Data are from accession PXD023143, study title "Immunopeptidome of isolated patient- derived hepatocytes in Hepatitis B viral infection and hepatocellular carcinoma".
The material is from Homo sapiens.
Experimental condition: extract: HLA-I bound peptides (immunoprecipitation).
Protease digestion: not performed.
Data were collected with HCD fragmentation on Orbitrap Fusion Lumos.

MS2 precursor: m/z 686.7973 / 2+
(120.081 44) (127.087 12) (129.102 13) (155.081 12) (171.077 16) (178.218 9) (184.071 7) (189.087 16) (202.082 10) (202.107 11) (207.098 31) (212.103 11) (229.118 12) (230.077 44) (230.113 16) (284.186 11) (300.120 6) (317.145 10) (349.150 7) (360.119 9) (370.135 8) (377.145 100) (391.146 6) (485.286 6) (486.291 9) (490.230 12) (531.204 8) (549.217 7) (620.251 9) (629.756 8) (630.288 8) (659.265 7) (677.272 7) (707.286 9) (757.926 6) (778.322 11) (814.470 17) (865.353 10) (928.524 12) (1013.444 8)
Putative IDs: {"NDFLSASSDTQTS": 0.90}
Precursor mass error: +0.7 ppm
Explained intensity: 63%
Organism: Homo sapiens
Precursor neutral mass: 1371.580 Da
Annotation: 120.081: imm F, 189.087: y2-H2O, 202.082: a2, 207.098: y2, 212.103: TQ-H2O internal, 230.077: b2, 230.113: TQ internal, 317.145: y3-H2O, 349.150: a3, 360.119: b3-NH3, 377.145: b3, 391.146: SSDT internal, 490.230: b4, 620.251: y6-H2O, 630.288: b6-H2O, 707.286: y7-H2O, 778.322: y8-H2O, 865.353: y9-H2O